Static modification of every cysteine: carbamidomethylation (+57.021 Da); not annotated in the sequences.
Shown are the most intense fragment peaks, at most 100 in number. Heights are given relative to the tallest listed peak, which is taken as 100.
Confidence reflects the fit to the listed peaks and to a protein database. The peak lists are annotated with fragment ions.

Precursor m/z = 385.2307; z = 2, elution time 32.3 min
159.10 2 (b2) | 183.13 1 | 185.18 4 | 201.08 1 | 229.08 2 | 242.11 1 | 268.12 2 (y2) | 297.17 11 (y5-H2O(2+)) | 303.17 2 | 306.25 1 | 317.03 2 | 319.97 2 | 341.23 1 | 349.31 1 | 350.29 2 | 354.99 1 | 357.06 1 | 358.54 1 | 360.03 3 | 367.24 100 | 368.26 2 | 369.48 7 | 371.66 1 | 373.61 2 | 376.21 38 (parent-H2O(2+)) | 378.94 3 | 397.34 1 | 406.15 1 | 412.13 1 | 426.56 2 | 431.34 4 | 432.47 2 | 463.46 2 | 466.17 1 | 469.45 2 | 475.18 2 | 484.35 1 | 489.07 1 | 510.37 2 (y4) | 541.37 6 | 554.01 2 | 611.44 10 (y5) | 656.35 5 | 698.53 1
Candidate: ASTLEIK[Label:13C(6)15N(2)]
Est. probability: 0.99
Other candidates: none
Modified residues: a heavy SILAC label on K7
Monoisotopic mass: 768.4473 Da
Precursor mass error: -0.5 ppm
Intensity explained: 27%
Bonds covered: 3 of 6
Protein match: FeS assembly ATPase SufC (sufC, A0A0H3K7Q2)
Residues: 2-8
Organism: Staphylococcus aureus
Residues whose order the peaks leave open: A1-S2, L4-E5, I6-K7

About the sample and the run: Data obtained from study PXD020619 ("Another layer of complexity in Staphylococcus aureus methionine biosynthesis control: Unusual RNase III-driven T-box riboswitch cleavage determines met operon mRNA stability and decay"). This sample is of Staphylococcus aureus subsp. aureus str. Newman origin. The protease here was trypsin. Peptides were fragmented with CID. The fragment scans are low resolution (about ±0.5 m/z).